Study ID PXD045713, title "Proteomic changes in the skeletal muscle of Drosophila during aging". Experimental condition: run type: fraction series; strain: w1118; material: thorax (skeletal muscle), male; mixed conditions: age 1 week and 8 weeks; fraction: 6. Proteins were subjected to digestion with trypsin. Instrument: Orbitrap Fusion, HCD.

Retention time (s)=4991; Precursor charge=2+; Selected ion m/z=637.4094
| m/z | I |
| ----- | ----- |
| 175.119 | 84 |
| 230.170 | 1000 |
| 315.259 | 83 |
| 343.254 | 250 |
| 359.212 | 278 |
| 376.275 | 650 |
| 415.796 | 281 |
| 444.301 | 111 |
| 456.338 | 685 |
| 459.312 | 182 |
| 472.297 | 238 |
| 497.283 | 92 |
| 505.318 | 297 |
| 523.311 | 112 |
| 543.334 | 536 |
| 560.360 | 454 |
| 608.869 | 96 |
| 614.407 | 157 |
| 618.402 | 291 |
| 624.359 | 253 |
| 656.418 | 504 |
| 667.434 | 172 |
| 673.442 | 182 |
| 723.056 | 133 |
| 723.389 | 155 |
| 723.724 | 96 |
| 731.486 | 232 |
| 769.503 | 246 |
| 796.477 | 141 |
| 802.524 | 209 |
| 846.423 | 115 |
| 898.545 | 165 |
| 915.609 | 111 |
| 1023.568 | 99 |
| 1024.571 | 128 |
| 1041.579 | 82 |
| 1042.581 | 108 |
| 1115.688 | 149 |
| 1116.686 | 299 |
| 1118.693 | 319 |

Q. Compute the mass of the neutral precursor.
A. 1272.804 Da. Working: subtract the proton mass 1.00728 from the m/z, then multiply by 2.

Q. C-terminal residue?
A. Lysine, written K.

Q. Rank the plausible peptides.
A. [TMT6plex]-ELALIEK[TMT6plex]
Conf.: 0.99

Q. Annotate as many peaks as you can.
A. 230.17 [cleaved tag]; 359.21 [b1+]; 376.28 [y1+]; 444.30 [a2+]; 472.30 [b2+]; 505.32 [y2+]; 543.33 [b3+]; 618.40 [y3+]; 656.42 [b4+]; 731.49 [y4+]; 769.50 [b5+]; 802.52 [y5+]; 898.55 [b6+]; 915.61 [y6+]

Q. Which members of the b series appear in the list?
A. b1, b2, b3, b4, b5 and b6.

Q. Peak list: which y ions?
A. y1, y2, y3, y4, y5 and y6.